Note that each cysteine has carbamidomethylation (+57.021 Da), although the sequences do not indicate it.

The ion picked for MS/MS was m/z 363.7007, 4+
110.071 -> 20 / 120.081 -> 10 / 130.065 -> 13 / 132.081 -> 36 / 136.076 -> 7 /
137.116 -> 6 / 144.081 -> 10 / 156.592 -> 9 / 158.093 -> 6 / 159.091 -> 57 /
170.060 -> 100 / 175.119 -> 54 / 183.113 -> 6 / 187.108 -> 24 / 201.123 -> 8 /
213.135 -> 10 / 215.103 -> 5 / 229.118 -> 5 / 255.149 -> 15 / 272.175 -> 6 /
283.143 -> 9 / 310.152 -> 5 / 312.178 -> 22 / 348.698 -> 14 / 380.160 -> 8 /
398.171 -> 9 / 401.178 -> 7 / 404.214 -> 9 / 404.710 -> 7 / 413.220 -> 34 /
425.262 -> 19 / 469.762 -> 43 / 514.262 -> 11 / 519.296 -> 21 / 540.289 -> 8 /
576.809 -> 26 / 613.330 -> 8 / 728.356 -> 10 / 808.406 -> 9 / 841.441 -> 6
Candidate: WLDVIERDLHR
Probability correct: 99%
Modifications: none
Chemical formula: C65H102N20O18
Precursor mass error: +3.8 ppm
Backbone bonds with an ion: 9 of 10
Measured neutral mass: 1450.774 Da
Fragment matches: 110.071 immonium H, 156.592 y2++, 158.093 y1-NH3, 159.091 immonium W, 175.119 y1, 187.108 internal-DV-CO, 201.123 internal-LD-CO, 213.135 y3++, 215.103 internal-DV, 229.118 internal-LD, 272.175 a2, 312.178 y2, 348.698 y5++, 401.178 internal-ERD, 404.214 y6-H2O++, 404.710 y6-NH3++, 413.220 y6++, 425.262 y3, 469.762 y7++, 514.262 b4, 519.296 y8++, 540.289 y4, 576.809 y9++, 808.406 y6-NH3

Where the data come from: organism=Homo sapiens. Sample conditions: material: breast tumour tissue (FFPE) spiked with super-SILAC mix. enzyme=trypsin. Fragmentation: HCD.